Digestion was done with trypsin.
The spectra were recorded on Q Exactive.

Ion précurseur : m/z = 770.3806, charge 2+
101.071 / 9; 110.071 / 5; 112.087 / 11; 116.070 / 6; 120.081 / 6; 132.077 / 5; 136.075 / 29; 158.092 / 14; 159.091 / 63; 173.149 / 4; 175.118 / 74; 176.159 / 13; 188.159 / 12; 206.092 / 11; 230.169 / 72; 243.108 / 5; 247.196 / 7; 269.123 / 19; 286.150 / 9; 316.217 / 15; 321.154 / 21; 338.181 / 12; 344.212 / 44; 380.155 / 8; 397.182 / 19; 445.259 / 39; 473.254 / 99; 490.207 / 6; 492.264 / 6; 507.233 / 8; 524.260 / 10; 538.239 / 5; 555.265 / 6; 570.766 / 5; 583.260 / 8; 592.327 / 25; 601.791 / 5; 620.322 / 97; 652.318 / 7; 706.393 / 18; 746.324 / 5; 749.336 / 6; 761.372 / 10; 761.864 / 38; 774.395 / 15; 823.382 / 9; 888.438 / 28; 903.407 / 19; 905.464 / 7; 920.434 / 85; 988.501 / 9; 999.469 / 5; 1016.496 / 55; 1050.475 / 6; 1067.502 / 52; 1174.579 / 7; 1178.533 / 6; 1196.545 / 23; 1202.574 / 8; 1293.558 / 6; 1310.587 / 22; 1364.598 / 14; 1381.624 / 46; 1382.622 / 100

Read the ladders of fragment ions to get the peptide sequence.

The neutral mass calculated from the precursor m/z 770.3806 and charge 2+ is 1538.747 Da.

y series, read from the C-terminus, starting from water plus a proton (19.018):
y1 175.118: +156.100 = R
y2 338.181: +163.063 = Y
y3 524.260: +186.079 = W
y4 652.318: +128.058 = Q
y6 823.382: +171.064 = a gap that could be G + N
y7 920.434: +97.052 = P
y8 1067.502: +147.068 = F
y9 1196.545: +129.043 = E
Beyond the last y ion, up to the whole peptide (MH+): 343.21 = N with the terminal +229.16

b ions: N-terminus first, starting mass one proton (1.007):
b1 344.212: +343.205 = N with the terminal +229.16
b2 473.254: +129.042 = E
b3 620.322: +147.068 = F
b5 774.395: +154.073 = a gap that could be G + P
b6 888.438: +114.043 = N
b7 1016.496: +128.058 = Q
b8 1202.574: +186.078 = W
End of the b ladder to MH+ - H2O: 319.17 = a gap that could be R + Y

The complement of y 823.382 lies 57.02 from b 774.395: G

The matched peptide is (tmt)-NEFPGNQWYR, calculated mass 1538.747 Da.

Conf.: confident
What each peak is: Q immonium = 101.071, R-NH3 immonium = 112.087, F immonium = 120.081, Y immonium = 136.075, y1-NH3 = 158.092, W immonium = 159.091, y1 = 175.118, whole tag = 230.169, int NQ = 243.108, int PGN = 269.123, a1 = 316.217, y2-NH3 = 321.154, y2 = 338.181, b1 = 344.212, int PGNQ = 397.182, a2 = 445.259, b2 = 473.254, y3-NH3 = 507.233, y3 = 524.260, int PGNQW = 583.260, a3 = 592.327, b3 = 620.322, y4 = 652.318, int PGNQWY = 746.324, y5-NH3 = 749.336, parent-H2O²⁺ = 761.372, parent-NH3²⁺ = 761.864, b5 = 774.395, y6 = 823.382, b6 = 888.438, y7-NH3 = 903.407, y7 = 920.434, a7 = 988.501, b7-NH3 = 999.469, b7 = 1016.496, y8-NH3 = 1050.475, y8 = 1067.502, a8 = 1174.579, y9-H2O = 1178.533, y9 = 1196.545, b8 = 1202.574